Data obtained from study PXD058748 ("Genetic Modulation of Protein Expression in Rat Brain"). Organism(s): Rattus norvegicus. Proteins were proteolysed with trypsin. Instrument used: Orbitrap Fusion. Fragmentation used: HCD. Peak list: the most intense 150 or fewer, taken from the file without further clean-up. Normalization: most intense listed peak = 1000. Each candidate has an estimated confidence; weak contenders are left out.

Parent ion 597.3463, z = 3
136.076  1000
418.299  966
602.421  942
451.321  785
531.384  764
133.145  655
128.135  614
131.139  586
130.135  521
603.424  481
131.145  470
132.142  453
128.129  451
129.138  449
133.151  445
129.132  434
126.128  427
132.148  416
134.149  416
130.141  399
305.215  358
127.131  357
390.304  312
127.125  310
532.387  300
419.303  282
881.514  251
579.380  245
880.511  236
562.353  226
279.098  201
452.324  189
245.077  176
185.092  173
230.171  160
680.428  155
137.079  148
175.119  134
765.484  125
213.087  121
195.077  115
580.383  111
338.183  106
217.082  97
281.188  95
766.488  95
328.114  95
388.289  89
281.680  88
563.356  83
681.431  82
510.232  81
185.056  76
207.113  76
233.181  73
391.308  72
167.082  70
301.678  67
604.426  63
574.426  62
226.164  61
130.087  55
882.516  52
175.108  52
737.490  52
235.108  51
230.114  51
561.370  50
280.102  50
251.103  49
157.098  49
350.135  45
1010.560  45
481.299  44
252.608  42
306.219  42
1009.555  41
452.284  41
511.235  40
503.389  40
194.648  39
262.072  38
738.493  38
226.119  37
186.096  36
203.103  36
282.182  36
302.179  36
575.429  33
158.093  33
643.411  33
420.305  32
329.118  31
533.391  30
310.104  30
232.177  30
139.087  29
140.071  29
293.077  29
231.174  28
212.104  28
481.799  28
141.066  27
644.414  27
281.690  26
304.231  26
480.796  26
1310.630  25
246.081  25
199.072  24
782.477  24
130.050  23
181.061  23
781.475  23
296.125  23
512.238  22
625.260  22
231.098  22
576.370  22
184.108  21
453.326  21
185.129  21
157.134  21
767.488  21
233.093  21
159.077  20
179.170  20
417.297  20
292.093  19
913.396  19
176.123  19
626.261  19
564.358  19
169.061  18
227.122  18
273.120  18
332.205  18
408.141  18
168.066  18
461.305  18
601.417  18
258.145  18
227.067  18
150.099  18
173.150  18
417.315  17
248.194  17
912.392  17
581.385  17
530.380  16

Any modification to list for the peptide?
Yes, the peptide bears a TMTpro tag on the N-terminus and a TMTpro tag on K10.

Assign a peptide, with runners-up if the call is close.
[TMTpro]-ILAYDETTQK[TMTpro]
Estimated confidence: high

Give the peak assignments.
126.128 = tag reporter; 127.125 = tag reporter; 127.131 = tag reporter; 128.129 = tag reporter; 128.135 = tag reporter; 129.132 = tag reporter; 129.138 = tag reporter; 130.135 = tag reporter; 130.141 = tag reporter; 131.139 = tag reporter; 131.145 = tag reporter; 132.142 = tag reporter; 132.148 = tag reporter; 133.145 = tag reporter; 133.151 = tag reporter; 134.149 = tag reporter; 136.076 = immonium Y; 137.079 = immonium Y isotope; 157.134 = internal-LA-CO; 175.108 = internal-TT-CO; 185.092 = internal-TT-H2O; 185.129 = internal-LA; 186.096 = internal-TT-H2O isotope; 203.103 = internal-TT; 207.113 = internal-AY-CO; 212.104 = internal-TQ-H2O; 213.087 = internal-ET-H2O; 217.082 = internal-DE-CO; 226.164 = y1(2+); 227.067 = internal-DE-H2O; 230.114 = internal-TQ; 231.098 = internal-ET; 235.108 = internal-AY; 245.077 = internal-DE; 246.081 = internal-DE isotope; 251.103 = internal-YD-CO; 279.098 = internal-YD; 280.102 = internal-YD isotope; 281.680 = y2-NH3(2+); 282.182 = y2-NH3(2+) isotope; 305.215 = whole tag; 306.219 = whole tag isotope; 332.205 = y3-NH3(2+); 350.135 = internal-AYD; 390.304 = a1; 391.308 = a1 isotope; 408.141 = internal-YDE; 418.299 = b1; 419.303 = b1 isotope; 420.305 = b1 2nd isotope; 451.321 = y1; 452.324 = y1 isotope; 453.326 = y1 2nd isotope; 503.389 = a2; 531.384 = b2; 532.387 = b2 isotope; 533.391 = b2 2nd isotope; 561.370 = y2-H2O; 562.353 = y2-NH3; 563.356 = y2-NH3 isotope; 564.358 = y2-NH3 2nd isotope; 574.426 = a3; 575.429 = a3 isotope; 579.380 = y2; 580.383 = y2 isotope; 581.385 = y2 2nd isotope; 602.421 = b3; 603.424 = b3 isotope; 604.426 = b3 2nd isotope; 680.428 = y3; 681.431 = y3 isotope; 737.490 = a4; 738.493 = a4 isotope; 765.484 = b4; 766.488 = b4 isotope; 767.488 = b4 2nd isotope; 781.475 = y4; 880.511 = b5; 881.514 = b5 isotope; 882.516 = b5 2nd isotope; 1009.555 = b6; 1010.560 = b6 isotope

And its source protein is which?
Inactive dipeptidyl peptidase 10 (Dpp10, Q6Q629), residues 428 to 437; number of other genes with the same peptide: 1.

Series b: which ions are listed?
b1, b2, b3, b4, b5 and b6.

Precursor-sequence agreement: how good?
Expected m/z 597.3446; deviation +2.9 ppm.